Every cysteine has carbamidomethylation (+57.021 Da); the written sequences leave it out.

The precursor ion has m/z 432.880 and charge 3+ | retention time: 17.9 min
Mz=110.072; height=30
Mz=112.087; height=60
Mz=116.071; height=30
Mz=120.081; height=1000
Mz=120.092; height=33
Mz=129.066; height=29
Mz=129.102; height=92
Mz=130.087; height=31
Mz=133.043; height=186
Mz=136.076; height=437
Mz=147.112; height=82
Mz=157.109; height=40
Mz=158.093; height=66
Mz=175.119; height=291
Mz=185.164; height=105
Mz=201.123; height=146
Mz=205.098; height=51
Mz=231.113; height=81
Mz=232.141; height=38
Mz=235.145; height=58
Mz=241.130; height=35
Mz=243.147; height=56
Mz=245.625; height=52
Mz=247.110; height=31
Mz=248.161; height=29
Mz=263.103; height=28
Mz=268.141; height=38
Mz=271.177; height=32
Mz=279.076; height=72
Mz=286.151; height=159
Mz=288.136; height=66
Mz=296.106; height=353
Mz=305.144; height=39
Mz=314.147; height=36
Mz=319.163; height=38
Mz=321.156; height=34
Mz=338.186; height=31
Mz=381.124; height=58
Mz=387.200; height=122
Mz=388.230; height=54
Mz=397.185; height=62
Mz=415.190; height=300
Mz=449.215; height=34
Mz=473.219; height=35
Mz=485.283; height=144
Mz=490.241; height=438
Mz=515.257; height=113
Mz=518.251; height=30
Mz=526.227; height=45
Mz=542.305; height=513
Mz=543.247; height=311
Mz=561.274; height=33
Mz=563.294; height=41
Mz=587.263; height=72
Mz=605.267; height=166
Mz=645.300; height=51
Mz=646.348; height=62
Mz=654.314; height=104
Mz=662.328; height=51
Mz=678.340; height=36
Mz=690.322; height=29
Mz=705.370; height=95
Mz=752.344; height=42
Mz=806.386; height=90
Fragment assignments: y1-H2O (129.10), y1-NH3 (130.09), immonium C(cam) (133.04), immonium Y (136.08), y1 (147.11), a2 (235.15), y3 (319.16), b9^2+ (518.25), y6 (646.35), y7 (806.39)
Call: VYDLCAQKGDK
Match confidence: 0.55

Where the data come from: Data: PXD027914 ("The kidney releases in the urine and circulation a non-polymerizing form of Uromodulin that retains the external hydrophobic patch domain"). Species of origin: Homo sapiens. Conditions of this sample: material: urine; method: Orbitrap Exploris 480, FAIMS 3 compensation voltages, 180 min gradient. Peptides were generated by digestion with trypsin. Which fragmentation method? HCD.